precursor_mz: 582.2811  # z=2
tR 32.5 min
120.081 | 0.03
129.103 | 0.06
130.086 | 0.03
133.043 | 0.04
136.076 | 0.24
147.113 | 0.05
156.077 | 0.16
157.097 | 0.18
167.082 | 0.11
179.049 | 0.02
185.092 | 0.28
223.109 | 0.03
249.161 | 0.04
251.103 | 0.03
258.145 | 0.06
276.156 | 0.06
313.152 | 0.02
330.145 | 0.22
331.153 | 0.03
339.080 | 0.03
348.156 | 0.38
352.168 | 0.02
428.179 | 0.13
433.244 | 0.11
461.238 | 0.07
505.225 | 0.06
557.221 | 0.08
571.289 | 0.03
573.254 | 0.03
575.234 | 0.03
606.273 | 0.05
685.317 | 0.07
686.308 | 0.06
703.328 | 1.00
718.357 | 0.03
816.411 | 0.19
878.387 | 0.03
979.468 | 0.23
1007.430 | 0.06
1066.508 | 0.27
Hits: {"PSYLPTNDEK": "99%"}
Precursor mass error: -2.6 ppm | Explained intensity: 87% | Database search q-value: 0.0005 | From protein: Inactive AA13 family lytic polysaccharide monooxygenase (AA13, Q2U8Y3) | Species: Aspergillus oryzae | Neutral mass: 1162.548 Da | Termini: one end was not made by the enzyme | Order taken from the database: N7-D8
Fragment assignments: 129.103 y1-H2O | 130.086 y1-NH3 | 136.076 immonium Y | 147.113 y1 | 157.097 a2 | 167.082 b2-H2O | 185.092 b2 | 223.109 int. SY-CO | 251.103 int. SY | 258.145 y2-H2O | 276.156 y2 | 313.152 int. PTN | 330.145 b3-H2O | 348.156 b3 | 352.168 y6^2 | 428.179 int. PTND | 433.244 a4 | 461.238 b4 | 505.225 y4 | 557.221 int. PTNDE | 606.273 y5 | 685.317 y6-H2O | 703.328 y6 | 816.411 y7 | 979.468 y8 | 1066.508 y9

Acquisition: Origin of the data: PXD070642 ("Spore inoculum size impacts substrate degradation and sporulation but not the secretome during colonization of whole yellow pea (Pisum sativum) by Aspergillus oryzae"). Organisms in this study: Lathyrus oleraceus and Aspergillus oryzae RIB40. Experimental condition: material: aqueous extract of colonized pea; time: 7 days; medium: whole yellow pea (solid-state fermentation). The proteins underwent trypsin digestion. Tandem mass spectra were obtained on Orbitrap Exploris 480.